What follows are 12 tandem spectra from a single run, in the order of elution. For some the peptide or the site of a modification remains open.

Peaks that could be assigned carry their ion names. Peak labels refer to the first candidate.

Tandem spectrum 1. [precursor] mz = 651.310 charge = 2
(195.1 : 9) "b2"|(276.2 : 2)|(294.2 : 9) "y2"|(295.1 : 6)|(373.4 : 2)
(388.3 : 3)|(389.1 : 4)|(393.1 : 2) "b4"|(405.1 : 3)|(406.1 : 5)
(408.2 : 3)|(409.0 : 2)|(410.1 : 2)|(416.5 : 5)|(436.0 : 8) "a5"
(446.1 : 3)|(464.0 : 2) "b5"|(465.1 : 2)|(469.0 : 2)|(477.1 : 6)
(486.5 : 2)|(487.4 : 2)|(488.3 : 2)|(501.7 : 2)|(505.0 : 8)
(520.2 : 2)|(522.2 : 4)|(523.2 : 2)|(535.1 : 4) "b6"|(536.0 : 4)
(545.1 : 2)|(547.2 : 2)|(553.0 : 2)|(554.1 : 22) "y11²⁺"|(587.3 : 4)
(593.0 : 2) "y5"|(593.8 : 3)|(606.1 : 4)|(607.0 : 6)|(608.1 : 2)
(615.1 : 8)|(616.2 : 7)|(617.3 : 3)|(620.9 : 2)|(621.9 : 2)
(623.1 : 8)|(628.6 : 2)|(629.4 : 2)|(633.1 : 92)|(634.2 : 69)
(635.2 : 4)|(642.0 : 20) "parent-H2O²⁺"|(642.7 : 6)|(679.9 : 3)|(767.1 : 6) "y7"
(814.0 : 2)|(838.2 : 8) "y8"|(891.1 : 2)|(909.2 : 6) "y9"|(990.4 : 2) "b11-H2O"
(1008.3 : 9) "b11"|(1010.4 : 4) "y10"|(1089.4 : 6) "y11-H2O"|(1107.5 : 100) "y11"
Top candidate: GHPTAASSPSDFK, probability 99%
Share of listed intensity explained: 41%; Cleavages seen: 7 of 12; Peptide ends: one end was not made by the enzyme; Residues the ladder does not order: G1-H2, P9-D11, F12-K13

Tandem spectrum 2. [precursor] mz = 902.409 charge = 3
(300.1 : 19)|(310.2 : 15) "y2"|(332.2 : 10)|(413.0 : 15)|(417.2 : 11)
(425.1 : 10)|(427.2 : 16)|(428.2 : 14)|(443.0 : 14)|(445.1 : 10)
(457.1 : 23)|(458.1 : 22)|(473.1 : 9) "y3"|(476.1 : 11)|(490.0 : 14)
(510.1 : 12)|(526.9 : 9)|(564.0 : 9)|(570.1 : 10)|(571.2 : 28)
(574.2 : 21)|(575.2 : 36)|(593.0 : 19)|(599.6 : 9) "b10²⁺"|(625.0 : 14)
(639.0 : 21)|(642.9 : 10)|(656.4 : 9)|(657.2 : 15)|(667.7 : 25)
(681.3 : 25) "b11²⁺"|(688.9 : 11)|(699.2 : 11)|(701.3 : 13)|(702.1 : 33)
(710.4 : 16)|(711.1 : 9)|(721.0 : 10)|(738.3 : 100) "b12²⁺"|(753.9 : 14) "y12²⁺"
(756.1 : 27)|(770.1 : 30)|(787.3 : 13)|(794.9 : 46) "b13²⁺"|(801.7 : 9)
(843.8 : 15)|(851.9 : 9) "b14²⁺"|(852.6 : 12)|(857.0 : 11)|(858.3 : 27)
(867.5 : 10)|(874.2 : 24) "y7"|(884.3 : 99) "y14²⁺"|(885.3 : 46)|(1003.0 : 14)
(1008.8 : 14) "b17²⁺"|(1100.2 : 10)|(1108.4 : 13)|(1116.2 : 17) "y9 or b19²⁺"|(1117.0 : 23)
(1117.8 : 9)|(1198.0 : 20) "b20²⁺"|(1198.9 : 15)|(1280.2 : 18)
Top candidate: DIHHYGNTPYYNLNQNASEYYK as its M+1 isotope, probability 90%
Share of listed intensity explained: 33%; Cleavages seen: 10 of 21; Residues the ladder does not order: D1-T8, P9-Y10, N16-A17, S18-E19, Y21-K22

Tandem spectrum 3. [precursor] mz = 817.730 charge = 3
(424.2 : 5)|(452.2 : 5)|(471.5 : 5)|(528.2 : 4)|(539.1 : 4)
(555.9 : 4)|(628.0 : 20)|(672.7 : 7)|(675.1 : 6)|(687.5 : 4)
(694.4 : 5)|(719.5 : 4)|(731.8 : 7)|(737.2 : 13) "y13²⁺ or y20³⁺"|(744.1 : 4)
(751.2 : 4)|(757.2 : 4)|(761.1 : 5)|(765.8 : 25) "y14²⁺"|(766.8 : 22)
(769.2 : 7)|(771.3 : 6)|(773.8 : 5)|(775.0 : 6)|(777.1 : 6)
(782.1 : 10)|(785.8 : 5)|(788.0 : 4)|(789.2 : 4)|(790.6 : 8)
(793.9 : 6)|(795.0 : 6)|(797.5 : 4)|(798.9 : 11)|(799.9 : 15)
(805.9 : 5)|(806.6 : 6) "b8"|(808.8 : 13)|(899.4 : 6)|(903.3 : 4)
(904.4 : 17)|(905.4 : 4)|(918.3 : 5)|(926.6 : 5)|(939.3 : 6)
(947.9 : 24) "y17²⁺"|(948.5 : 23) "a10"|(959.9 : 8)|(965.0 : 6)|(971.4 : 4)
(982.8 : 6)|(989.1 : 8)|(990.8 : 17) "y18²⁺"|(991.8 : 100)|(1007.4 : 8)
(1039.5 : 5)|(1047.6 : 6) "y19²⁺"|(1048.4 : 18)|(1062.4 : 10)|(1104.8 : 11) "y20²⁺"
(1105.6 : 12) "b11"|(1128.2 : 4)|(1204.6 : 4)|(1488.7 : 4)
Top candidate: AGLNLSSYIGENSDHSEFKPGAR as its M+2 isotope, probability 90%
Share of listed intensity explained: 23%; Cleavages seen: 7 of 22; Residues the ladder does not order: A1-L3, S7-Y8, G10-E11, N12-R23

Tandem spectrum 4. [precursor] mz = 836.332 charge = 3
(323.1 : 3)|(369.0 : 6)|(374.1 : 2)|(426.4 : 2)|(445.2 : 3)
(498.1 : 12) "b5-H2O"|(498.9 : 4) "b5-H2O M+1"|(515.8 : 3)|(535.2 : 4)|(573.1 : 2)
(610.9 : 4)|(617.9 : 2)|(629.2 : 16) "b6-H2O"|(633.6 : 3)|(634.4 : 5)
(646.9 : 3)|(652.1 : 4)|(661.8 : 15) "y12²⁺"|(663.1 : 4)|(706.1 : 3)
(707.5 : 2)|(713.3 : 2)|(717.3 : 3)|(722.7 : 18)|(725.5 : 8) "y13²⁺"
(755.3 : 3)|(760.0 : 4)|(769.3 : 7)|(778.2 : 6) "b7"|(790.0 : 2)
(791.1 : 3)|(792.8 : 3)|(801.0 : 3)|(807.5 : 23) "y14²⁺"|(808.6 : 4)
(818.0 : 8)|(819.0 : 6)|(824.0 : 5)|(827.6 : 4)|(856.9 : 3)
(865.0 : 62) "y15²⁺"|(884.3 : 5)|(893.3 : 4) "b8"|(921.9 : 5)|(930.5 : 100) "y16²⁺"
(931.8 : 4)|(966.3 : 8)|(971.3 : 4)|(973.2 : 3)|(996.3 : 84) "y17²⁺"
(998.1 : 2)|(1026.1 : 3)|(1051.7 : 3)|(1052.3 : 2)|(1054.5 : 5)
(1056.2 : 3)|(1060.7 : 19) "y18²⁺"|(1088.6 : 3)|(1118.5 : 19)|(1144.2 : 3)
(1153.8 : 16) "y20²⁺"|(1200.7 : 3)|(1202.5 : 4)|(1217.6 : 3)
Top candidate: EAADEMMDYQGTGMSVMEMSHR as its M+1 isotope, probability 99%
Share of listed intensity explained: 63%; Cleavages seen: 8 of 21; Residues the ladder does not order: E1-A2, A3-D4, G11-R22

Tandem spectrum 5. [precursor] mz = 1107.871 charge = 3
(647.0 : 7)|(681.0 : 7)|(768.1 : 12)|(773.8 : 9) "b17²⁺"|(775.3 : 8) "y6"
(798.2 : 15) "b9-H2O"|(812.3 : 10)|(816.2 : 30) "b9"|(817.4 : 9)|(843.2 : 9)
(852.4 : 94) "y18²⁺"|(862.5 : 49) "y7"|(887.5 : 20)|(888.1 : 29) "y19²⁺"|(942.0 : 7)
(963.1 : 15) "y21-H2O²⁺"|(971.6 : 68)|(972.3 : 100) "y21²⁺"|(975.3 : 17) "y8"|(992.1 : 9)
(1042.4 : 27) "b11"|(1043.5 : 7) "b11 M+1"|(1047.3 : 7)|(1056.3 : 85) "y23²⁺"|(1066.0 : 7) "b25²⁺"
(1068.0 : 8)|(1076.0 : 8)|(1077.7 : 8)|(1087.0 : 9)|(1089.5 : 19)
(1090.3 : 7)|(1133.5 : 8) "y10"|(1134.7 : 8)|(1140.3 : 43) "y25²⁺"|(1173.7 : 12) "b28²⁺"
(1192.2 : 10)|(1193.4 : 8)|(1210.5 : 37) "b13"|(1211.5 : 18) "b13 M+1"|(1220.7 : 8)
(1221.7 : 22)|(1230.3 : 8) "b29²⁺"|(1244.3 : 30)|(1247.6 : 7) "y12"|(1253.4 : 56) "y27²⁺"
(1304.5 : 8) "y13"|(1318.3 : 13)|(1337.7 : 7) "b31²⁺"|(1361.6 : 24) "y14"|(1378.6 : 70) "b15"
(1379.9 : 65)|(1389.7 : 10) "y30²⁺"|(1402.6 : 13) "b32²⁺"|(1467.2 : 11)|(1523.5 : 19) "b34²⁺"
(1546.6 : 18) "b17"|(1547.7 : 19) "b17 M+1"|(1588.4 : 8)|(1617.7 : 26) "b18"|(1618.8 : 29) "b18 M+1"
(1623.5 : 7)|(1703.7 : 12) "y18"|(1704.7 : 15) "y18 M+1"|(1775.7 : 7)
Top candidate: MLAGGLGSEPEPAPAPAAPASSGGGGGTLSQEEIEK as its M+1 isotope, probability 90%
Share of listed intensity explained: 69%; Cleavages seen: 18 of 35; Residues the ladder does not order: M1-L6, G7-E9, P10-E11, P12-A13, P14-A15, P16-A17, P19-S22, G27-T28, E33-I34, E35-K36

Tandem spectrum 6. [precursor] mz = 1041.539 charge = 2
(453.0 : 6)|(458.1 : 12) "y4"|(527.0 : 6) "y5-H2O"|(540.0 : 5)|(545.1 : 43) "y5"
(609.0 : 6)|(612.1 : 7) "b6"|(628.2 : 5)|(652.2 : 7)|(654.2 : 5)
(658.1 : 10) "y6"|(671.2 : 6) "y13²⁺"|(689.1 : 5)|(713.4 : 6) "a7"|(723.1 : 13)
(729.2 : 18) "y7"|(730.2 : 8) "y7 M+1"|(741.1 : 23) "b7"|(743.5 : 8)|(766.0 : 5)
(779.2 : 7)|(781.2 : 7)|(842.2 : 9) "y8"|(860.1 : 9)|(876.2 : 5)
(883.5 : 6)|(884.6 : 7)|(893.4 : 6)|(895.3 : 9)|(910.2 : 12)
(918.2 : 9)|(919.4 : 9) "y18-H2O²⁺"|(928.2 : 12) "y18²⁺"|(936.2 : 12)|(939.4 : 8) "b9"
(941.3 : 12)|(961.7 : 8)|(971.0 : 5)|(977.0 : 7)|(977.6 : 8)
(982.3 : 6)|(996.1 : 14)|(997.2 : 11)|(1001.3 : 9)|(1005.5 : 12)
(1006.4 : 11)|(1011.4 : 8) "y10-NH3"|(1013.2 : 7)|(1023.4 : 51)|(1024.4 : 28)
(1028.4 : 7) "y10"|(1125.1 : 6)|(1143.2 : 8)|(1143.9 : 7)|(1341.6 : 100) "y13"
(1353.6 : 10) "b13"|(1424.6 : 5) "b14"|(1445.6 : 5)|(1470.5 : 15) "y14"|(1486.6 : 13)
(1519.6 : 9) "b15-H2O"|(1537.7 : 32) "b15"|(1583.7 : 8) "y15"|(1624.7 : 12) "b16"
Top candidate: ILSGQLEPTN[Deamidated]GEIAISPGER, probability 98%
Share of listed intensity explained: 50%; Cleavages seen: 11 of 19; Residues the ladder does not order: S3-Q5, P8-T9, G11-E12, P17-R20

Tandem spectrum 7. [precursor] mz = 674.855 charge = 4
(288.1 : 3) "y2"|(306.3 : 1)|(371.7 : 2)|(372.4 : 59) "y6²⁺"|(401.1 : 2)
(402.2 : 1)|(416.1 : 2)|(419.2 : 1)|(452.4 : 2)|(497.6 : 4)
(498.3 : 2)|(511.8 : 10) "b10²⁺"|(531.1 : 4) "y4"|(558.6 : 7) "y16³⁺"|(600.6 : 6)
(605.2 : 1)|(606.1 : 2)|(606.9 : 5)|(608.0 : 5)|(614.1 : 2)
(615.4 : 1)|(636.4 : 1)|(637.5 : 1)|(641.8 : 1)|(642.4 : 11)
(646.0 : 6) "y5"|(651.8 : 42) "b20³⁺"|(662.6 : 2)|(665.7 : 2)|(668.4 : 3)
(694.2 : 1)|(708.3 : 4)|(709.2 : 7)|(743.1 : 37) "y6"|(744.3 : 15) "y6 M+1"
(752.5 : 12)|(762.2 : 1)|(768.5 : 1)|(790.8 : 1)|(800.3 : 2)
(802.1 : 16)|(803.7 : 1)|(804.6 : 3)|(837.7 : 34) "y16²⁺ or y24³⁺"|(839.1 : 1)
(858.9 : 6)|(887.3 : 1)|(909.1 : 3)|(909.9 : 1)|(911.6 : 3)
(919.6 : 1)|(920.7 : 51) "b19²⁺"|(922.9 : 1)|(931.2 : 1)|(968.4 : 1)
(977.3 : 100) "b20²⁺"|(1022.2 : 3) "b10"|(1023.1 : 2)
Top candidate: ALVEAMGHNVPIVLHGGSGIPDDQIR as its M+1 isotope, probability 90%
Share of listed intensity explained: 74%; Cleavages seen: 6 of 25; Residues the ladder does not order: A1-V10, P11-G19, D23-Q24, I25-R26

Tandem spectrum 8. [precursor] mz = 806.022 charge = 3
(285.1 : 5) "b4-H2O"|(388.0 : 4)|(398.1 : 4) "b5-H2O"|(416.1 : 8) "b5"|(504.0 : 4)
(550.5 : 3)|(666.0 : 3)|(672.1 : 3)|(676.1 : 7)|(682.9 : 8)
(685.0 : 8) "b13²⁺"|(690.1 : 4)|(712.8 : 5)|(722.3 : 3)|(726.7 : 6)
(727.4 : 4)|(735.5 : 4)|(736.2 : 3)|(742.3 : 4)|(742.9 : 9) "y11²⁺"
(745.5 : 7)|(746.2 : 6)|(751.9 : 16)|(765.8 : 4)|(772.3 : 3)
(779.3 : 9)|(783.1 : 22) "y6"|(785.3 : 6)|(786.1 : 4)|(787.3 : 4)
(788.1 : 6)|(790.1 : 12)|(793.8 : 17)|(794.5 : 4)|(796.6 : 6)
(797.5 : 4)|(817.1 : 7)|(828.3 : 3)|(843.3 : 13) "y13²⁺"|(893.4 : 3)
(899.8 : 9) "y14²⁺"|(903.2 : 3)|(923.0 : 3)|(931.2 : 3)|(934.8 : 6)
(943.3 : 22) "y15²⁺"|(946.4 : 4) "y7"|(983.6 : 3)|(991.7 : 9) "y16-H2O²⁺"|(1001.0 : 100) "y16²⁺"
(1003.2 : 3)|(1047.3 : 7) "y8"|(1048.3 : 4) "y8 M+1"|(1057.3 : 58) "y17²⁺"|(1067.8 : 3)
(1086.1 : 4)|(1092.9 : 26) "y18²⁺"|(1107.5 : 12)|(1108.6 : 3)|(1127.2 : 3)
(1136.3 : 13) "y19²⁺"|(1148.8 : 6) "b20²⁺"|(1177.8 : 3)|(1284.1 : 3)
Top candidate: SGSAIDSISLHWDTYPSHC[Nethylmaleimide]NT, probability 99%
Share of listed intensity explained: 58%; Cleavages seen: 12 of 20; Protein: Zymogen granule membrane protein 16 (Zg16, Q8K0C5); Peptide ends: one end was not made by the enzyme; Residues the ladder does not order: S1-G2, S9-L10, H11-D13, P16-N20

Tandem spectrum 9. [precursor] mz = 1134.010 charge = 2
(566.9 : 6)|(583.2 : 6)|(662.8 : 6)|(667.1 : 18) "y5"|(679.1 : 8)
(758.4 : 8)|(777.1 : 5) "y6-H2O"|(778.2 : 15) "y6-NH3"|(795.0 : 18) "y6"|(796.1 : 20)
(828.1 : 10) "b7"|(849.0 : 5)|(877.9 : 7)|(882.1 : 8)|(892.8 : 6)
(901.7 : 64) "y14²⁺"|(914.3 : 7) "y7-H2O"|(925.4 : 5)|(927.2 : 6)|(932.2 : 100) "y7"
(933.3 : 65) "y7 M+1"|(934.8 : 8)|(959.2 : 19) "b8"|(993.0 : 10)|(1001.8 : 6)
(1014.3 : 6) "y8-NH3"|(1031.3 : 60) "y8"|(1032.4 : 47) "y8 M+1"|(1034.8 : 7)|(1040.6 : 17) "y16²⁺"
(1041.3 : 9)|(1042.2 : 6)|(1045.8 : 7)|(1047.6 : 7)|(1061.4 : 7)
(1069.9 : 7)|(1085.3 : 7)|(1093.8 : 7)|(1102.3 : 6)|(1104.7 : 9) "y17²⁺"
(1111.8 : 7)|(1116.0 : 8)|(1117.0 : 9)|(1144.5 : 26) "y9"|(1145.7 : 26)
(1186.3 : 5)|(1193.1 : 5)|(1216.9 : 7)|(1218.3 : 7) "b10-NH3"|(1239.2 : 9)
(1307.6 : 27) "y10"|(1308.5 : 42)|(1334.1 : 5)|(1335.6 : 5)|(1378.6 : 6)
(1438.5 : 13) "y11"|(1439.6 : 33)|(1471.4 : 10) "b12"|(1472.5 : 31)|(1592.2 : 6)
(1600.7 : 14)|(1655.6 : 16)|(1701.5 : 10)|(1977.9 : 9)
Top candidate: GEYDFSEMYIVHQTYLDR as its M+1 isotope, probability 95%
Share of listed intensity explained: 55%; Cleavages seen: 10 of 17; Residues the ladder does not order: Y3-D4, F5-E7, T14-R18

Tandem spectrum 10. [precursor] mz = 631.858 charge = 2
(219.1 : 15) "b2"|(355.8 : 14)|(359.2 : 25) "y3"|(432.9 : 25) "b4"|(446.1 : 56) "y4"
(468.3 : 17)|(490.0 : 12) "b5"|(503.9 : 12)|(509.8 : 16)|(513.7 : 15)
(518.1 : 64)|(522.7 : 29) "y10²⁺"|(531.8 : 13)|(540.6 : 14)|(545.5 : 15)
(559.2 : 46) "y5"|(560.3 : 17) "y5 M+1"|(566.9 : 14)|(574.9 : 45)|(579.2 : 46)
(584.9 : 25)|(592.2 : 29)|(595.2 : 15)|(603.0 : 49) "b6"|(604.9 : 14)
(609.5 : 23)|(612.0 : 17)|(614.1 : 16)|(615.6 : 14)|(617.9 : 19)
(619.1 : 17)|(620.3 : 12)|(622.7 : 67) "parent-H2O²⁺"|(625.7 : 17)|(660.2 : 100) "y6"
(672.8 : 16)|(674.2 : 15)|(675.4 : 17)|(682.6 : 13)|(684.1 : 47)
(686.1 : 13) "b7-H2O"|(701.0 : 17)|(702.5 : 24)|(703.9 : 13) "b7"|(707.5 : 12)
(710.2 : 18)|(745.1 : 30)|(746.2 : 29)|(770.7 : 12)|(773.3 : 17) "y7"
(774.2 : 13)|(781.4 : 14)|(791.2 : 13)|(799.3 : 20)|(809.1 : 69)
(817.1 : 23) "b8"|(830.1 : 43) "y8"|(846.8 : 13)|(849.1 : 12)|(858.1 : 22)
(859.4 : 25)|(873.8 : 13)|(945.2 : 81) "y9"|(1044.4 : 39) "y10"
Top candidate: FAVN[Deamidated]GLTLSLAR, probability 99%
Share of listed intensity explained: 41%; Cleavages seen: 8 of 11; Residues the ladder does not order: F1-A2, L10-R12

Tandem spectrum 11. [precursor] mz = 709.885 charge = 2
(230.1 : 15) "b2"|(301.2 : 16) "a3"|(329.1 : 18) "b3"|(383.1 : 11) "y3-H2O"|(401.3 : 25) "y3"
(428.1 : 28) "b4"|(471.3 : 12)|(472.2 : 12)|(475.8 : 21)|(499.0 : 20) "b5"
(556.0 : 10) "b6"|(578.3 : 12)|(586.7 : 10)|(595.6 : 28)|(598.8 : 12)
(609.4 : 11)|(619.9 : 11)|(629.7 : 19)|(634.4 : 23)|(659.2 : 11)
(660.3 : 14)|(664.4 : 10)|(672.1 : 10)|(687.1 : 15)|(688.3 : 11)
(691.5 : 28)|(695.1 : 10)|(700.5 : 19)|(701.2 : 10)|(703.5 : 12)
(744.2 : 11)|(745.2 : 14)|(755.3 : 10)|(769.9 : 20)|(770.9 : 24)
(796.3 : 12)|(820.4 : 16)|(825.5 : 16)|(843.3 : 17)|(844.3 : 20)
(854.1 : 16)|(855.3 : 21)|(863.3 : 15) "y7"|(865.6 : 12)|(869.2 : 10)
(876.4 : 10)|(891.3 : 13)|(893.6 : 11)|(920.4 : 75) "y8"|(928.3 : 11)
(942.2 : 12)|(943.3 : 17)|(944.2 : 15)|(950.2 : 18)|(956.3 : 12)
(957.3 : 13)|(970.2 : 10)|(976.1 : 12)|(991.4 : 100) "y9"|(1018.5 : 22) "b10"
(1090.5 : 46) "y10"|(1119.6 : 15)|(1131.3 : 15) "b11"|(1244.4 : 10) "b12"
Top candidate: N[Deamidated]NVVAGYDIALLR, probability 80% / NN[Deamidated]VVAGYDIALLR, probability 20%
Protein: Chymotrypsin-like elastase family member 1 (Cela1, Q91X79)

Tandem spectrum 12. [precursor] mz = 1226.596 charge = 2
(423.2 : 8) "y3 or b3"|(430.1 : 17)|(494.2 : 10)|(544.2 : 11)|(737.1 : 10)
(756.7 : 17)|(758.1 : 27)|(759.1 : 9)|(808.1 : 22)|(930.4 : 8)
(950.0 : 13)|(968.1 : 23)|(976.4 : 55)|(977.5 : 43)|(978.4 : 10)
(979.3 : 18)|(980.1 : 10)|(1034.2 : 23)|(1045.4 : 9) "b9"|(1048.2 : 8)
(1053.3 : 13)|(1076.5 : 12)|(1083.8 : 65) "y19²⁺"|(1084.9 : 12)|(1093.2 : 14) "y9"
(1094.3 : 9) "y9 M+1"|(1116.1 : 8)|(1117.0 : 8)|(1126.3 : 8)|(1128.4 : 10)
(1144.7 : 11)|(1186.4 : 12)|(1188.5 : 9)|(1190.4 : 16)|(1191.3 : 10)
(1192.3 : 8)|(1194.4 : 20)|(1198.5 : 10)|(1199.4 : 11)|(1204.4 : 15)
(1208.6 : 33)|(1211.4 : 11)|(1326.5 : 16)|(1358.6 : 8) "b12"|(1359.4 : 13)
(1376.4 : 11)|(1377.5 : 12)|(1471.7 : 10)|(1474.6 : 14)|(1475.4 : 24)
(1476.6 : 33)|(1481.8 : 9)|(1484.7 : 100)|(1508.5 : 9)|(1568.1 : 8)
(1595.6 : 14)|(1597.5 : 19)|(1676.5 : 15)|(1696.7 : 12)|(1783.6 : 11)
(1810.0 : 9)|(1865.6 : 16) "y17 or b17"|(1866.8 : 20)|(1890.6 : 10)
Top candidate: WVHYGLTSTDVVDTAYGYLYK as its M+1 isotope, probability 65%

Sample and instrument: The digest was prepared with trypsin. MS instrument: Orbitrap Fusion Lumos | fragmentation: CID. Low-resolution MS/MS; allow 0.5 m/z on fragment masses.